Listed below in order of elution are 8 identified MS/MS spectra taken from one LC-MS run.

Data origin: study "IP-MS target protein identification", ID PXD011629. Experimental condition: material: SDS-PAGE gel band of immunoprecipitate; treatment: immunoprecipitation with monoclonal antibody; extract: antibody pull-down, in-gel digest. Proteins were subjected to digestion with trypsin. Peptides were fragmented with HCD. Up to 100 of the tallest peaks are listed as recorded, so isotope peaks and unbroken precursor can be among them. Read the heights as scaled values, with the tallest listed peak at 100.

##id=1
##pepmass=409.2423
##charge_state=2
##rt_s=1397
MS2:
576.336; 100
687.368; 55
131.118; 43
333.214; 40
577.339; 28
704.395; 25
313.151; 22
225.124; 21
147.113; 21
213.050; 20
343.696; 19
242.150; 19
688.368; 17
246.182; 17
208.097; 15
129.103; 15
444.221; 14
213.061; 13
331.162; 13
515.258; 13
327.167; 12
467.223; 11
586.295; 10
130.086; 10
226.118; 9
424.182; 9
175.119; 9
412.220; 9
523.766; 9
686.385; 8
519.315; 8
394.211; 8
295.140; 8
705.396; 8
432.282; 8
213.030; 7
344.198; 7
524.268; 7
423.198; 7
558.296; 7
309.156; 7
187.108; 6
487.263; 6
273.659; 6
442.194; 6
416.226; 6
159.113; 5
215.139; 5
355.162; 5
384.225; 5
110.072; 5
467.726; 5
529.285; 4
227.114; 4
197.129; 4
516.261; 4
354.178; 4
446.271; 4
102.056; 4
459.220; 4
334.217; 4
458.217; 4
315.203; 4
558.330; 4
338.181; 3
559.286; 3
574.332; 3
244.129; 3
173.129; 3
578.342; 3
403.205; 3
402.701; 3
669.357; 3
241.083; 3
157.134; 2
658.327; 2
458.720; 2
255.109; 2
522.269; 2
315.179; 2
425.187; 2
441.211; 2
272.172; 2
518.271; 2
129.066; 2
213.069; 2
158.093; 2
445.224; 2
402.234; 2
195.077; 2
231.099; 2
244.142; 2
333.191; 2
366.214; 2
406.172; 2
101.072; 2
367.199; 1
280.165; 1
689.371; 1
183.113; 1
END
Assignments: 147.113: y1, 246.182: y2, 333.214: y3, 432.282: y4, 519.315: y5, 576.336: y6, 704.395: y7, 242.150: b2, 129.103: y1-H2O, 130.086: y1-NH3, 315.203: y3-H2O, 558.330: y6-H2O, 686.385: y7-H2O, 687.368: y7-NH3, 343.696: y7-H2O++, 225.124: b2-NH3, 159.113: int SV-CO, 187.108: int SV, 226.118: int GSV-H2O, 244.129: int GSV, 331.162: int GSVS, 101.072: imm(Q), 334.217: y3 isotope, 344.198: y7-H2O++ isotope, 577.339: y6 isotope, 578.342: y6 2nd isotope, 688.368: y7-NH3 isotope, 689.371: y7-NH3 2nd isotope, 705.396: y7 isotope
Proposed sequence: LQGSVSVK, probability 0.99
Explained intensity: 54%
Cleavages seen: 7 of 7
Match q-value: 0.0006
Stretches of unproven order: none

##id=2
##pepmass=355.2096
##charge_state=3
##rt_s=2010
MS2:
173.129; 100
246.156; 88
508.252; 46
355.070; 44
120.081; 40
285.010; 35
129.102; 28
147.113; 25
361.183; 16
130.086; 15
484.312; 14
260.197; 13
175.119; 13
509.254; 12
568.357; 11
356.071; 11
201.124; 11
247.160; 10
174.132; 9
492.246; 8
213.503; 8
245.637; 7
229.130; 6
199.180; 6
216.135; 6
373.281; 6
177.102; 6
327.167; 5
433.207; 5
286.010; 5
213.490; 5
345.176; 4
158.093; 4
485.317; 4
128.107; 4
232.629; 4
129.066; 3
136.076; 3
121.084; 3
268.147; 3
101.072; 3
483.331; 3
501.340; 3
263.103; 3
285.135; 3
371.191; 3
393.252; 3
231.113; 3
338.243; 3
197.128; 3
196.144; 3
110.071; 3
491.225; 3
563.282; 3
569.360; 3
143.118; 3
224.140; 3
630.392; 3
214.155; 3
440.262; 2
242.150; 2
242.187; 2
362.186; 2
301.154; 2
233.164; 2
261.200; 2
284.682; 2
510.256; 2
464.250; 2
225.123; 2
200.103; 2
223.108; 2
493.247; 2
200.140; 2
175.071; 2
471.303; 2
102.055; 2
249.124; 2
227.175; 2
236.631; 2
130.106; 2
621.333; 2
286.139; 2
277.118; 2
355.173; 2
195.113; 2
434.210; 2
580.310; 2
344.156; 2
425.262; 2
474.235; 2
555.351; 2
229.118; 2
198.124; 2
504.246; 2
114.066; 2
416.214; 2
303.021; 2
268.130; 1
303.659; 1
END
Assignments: 147.113: y1, 260.197: y2, 373.281: y3, 501.340: y4, 216.135: b2, 345.176: b3, 492.246: b4, 563.282: b5, 129.102: y1-H2O, 130.086: y1-NH3, 242.187: y2-H2O, 483.331: y4-H2O, 484.312: y4-NH3, 555.351: y5-NH3, 198.124: b2-H2O, 327.167: b3-H2O, 474.235: b4-H2O, 464.250: a4, 101.072: imm(Q), 102.055: imm(E), 120.081: imm(F), 121.084: imm(F) isotope, 130.106: y1-H2O isotope, 261.200: y2 isotope, 485.317: y4-NH3 isotope, 493.247: b4 isotope
Proposed sequence: SKEFAQIIK, probability 0.99
Explained intensity: 26%
Cleavages seen: 7 of 8
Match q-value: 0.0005
Protein: Fumarate hydratase, mitochondrial (FH, P07954)
Protein positions: 222-230
Stretches of unproven order: S1-K2

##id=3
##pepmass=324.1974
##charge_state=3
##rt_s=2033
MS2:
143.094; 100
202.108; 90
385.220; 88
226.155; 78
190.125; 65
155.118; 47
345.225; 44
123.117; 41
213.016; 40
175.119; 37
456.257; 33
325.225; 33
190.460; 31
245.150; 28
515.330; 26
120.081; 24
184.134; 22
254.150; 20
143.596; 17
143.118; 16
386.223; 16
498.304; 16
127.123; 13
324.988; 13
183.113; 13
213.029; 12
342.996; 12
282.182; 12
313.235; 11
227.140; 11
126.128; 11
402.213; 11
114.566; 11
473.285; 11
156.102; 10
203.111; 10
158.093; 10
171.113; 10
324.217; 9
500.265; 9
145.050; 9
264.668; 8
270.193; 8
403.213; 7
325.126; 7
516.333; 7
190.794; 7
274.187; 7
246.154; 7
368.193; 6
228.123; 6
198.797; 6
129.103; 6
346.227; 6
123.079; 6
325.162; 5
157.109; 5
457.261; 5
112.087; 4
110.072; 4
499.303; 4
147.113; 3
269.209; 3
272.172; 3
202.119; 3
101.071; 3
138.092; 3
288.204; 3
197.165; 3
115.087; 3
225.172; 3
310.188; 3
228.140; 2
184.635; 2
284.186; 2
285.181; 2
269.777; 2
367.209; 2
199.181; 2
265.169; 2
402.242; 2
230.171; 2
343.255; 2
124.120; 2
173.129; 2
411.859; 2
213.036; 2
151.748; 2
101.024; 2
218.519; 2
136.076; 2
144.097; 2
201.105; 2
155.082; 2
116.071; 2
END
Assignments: 175.119: y1, 288.204: y2, 345.225: y3, 473.285: y4, 270.193: b2, 385.220: b3, 498.304: b4, 157.109: y1-H2O, 158.093: y1-NH3, 456.257: y4-NH3, 367.209: b3-H2O, 368.193: b3-NH3, 101.071: imm(Q), 112.087: imm(R-NH3), 346.227: y3 isotope, 386.223: b3 isotope, 457.261: y4-NH3 isotope, 499.303: b4 isotope
Proposed sequence: RLDLQGIR, probability 0.99
Explained intensity: 23%
Cleavages seen: 6 of 7
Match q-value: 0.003
Protein: Tetratricopeptide repeat protein 17 (TTC17, Q96AE7)
Protein positions: 801-808
Stretches of unproven order: R1-L2

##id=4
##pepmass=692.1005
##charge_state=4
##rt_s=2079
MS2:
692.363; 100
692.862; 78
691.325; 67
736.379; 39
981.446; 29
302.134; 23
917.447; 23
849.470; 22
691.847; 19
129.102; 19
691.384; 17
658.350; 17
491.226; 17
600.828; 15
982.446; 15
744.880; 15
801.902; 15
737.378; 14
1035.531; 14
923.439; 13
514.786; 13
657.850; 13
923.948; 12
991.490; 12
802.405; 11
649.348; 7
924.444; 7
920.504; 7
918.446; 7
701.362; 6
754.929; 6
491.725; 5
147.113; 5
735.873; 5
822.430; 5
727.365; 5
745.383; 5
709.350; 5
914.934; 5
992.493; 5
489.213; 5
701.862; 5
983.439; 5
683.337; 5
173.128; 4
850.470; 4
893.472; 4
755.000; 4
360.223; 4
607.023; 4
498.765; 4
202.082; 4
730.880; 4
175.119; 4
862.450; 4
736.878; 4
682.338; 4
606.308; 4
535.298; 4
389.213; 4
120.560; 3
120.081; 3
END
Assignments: 147.113: y1, 649.348: y6, 736.379: y7, 849.470: y8, 920.504: y9, 1035.531: y10, 514.786: b9++, 600.828: b11++, 657.850: b12++, 701.362: b13++, 744.880: b14++, 801.902: b15++, 923.439: b17++, 129.102: y1-H2O, 735.873: b14-H2O++, 914.934: b17-NH3++, 202.082: int NS, 120.081: imm(F), 658.350: b12++ isotope, 701.862: b13++ isotope, 737.378: y7 isotope, 745.383: b14++ isotope, 802.405: b15++ isotope, 850.470: y8 isotope, 923.948: b17++ isotope, 924.444: b17++ 2nd isotope
Proposed sequence: GRVLFRPSDTANSSNQDALSSNTSLK, probability 0.90
Explained intensity: 37%
Cleavages seen: 12 of 25
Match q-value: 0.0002
Protein: ER membrane protein complex subunit 5 (MMGT1, Q8N4V1)
Protein positions: 97-122
Stretches of unproven order: G1-D9, T10-A11, S21-L25

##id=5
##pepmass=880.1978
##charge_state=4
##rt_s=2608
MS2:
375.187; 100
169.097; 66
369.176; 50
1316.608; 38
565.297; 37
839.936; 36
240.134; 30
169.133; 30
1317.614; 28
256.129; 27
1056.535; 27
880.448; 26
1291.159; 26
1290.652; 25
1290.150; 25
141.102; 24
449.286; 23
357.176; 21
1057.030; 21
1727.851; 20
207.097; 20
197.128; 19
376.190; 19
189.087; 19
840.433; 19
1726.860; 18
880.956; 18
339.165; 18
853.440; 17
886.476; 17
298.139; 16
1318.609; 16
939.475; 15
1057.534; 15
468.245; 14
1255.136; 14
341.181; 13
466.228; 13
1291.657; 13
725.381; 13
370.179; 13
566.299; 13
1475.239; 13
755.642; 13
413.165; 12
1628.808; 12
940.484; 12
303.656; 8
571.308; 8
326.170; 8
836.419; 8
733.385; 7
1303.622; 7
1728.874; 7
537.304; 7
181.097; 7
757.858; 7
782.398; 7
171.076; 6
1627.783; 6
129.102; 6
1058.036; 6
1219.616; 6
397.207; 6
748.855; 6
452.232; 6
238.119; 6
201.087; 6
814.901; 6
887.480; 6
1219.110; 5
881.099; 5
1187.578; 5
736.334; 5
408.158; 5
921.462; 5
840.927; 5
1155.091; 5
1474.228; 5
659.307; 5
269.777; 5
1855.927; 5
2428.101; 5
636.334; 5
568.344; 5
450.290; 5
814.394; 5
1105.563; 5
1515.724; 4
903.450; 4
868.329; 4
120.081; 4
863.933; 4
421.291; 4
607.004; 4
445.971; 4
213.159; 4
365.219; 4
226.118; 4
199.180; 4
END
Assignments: 207.097: y2, 375.187: y4, 571.308: y6, 939.475: y10, 213.159: b2, 449.286: b4, 886.476: b8, 1316.608: b12, 757.858: b14++, 1627.783: b15, 814.394: b15++, 1726.860: b16, 863.933: b16++, 1056.535: b19++, 1219.110: b22++, 1290.150: b24++, 1474.228: b28++, 189.087: y2-H2O, 357.176: y4-H2O, 921.462: y10-H2O, 748.855: b14-H2O++, 421.291: a4, 238.119: int PAS-H2O, 240.134: int AAP, 256.129: int PAS, 298.139: int AEP, 326.170: int EPV, 365.219: int PVPA, 369.176: int EAAP, 397.207: int PVEA, 466.228: int PAAEP, 468.245: int PVEAA, 565.297: int PVEAAP, 370.179: int EAAP isotope, 376.190: y4 isotope, 450.290: b4 isotope, 566.299: int PVEAAP isotope, 814.901: b15++ isotope, 887.480: b8 isotope, 940.484: y10 isotope, 1057.030: b19++ isotope, 1057.534: b19++ 2nd isotope, 1058.036: b19++ 3rd isotope, 1219.616: b22++ isotope, 1290.652: b24++ isotope, 1291.159: b24++ 2nd isotope, 1291.657: b24++ 3rd isotope, 1317.614: b12 isotope, 1318.609: b12 2nd isotope, 1727.851: b16 isotope
Proposed sequence: VLVHPPQDGEDEPTLVQKEPVEAAPAAEPVPAST, probability 0.90
Explained intensity: 61%
Cleavages seen: 13 of 33
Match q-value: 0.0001
Protein: ATP-dependent Clp protease proteolytic subunit, mitochondrial (CLPP, Q16740)
Protein positions: 244-277
Stretches of unproven order: V1-L2, V3-H4, P5-D8, G9-E12, P13-T14, Q17-E19, P20-E22, P25-E28, P29-V30, P31-A32, S33-T34

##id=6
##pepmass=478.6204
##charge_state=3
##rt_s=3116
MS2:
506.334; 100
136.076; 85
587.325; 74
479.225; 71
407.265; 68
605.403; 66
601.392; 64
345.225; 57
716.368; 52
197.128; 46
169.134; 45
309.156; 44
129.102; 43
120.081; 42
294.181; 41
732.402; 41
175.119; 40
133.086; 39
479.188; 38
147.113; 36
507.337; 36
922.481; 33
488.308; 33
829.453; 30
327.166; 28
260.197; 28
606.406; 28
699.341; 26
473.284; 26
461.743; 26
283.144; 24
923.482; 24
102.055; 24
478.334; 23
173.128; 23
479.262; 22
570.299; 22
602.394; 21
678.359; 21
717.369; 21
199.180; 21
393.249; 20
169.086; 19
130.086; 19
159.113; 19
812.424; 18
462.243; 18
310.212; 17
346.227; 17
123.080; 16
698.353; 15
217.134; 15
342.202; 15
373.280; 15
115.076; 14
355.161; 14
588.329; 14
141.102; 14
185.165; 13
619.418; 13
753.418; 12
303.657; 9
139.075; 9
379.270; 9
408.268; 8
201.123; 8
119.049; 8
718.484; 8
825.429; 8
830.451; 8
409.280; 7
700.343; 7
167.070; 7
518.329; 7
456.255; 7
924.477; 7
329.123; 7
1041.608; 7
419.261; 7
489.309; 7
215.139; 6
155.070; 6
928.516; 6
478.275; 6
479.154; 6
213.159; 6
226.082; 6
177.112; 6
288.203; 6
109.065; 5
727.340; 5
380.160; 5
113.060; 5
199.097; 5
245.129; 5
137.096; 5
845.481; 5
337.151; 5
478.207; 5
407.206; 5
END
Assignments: 175.119: y1, 288.203: y2, 345.225: y3, 473.284: y4, 587.325: y5, 716.368: y6, 829.453: y7, 928.516: y8, 1041.608: y9, 197.128: b2, 294.181: b3, 393.249: b4, 506.334: b5, 605.403: b6, 718.484: b7, 456.255: y4-NH3, 570.299: y5-NH3, 698.353: y6-H2O, 699.341: y6-NH3, 812.424: y7-NH3, 169.134: a2, 310.212: int PVI, 342.202: int VLE, 407.265: int PPVI, 409.280: int PVIV, 619.418: int PPVIVL, 102.055: imm(E), 346.227: y3 isotope, 408.268: int PPVI isotope, 507.337: b5 isotope, 588.329: y5 isotope, 606.406: b6 isotope, 700.343: y6-NH3 isotope, 717.369: y6 isotope, 830.451: y7 isotope
Proposed sequence: VPPVIVLENQGLR, probability 0.99
Explained intensity: 45%
Cleavages seen: 11 of 12
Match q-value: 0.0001
Protein: ER membrane protein complex subunit 9 (EMC9, Q9Y3B6)
Protein positions: 127-139
Stretches of unproven order: V1-P2

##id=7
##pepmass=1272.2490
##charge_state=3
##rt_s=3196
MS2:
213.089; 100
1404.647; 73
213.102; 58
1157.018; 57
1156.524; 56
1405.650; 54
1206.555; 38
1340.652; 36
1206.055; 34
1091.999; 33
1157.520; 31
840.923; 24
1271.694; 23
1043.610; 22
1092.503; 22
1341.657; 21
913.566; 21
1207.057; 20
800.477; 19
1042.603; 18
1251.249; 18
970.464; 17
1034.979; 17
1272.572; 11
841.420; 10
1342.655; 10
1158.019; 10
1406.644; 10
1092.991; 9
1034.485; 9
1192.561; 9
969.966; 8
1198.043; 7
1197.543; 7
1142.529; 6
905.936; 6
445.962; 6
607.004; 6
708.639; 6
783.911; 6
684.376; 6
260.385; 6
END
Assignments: 1192.561: y10, 1404.647: y12, 800.477: b7, 913.566: b8, 1042.603: b9, 840.923: b14++, 969.966: b16++, 1034.485: b17++, 1091.999: b18++, 1156.524: b19++, 1206.055: b20++, 684.376: y6-CH4SO, 1340.652: y12-CH4SO, 1197.543: b20-NH3++, 213.089: int PD, 841.420: b14++ isotope, 970.464: b16++ isotope, 1034.979: b17++ isotope, 1043.610: b9 isotope, 1092.503: b18++ isotope, 1157.018: b19++ isotope, 1157.520: b19++ 2nd isotope, 1158.019: b19++ 3rd isotope, 1198.043: b20-NH3++ isotope, 1206.555: b20++ isotope, 1207.057: b20++ 2nd isotope, 1341.657: y12-CH4SO isotope, 1342.655: y12-CH4SO 2nd isotope, 1405.650: y12 isotope, 1406.644: y12 2nd isotope
Proposed sequence: RAFLQAILEHEEQDEEEDEVPDDETVNQM(ox)IAR, probability 0.90
Explained intensity: 83%
Cleavages seen: 10 of 31
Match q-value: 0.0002
Stretches of unproven order: R1-I7, H10-D14, P21-D22, D23-R32

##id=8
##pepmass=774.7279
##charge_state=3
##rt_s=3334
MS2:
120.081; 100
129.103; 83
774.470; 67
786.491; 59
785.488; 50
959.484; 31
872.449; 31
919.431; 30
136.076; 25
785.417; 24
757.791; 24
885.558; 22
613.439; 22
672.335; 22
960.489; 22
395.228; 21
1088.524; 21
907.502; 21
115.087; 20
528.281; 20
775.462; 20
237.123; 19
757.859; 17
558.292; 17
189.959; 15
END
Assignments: 395.228: y3, 558.292: y4, 672.335: y5, 785.417: y6, 872.449: y7, 959.484: y8, 1088.524: y9, 907.502: b8, 129.103: y1-H2O, 120.081: imm(F), 136.076: imm(Y), 960.489: y8 isotope
Proposed sequence: VKNLFASFPTEESSINYTFK, probability 0.90
Explained intensity: 52%
Cleavages seen: 8 of 19
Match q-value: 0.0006
Protein: E3 SUMO-protein ligase RanBP2 (RANBP2, P49792)
Protein positions: 2593-2612
Stretches of unproven order: V1-F8, P9-E11, T18-K20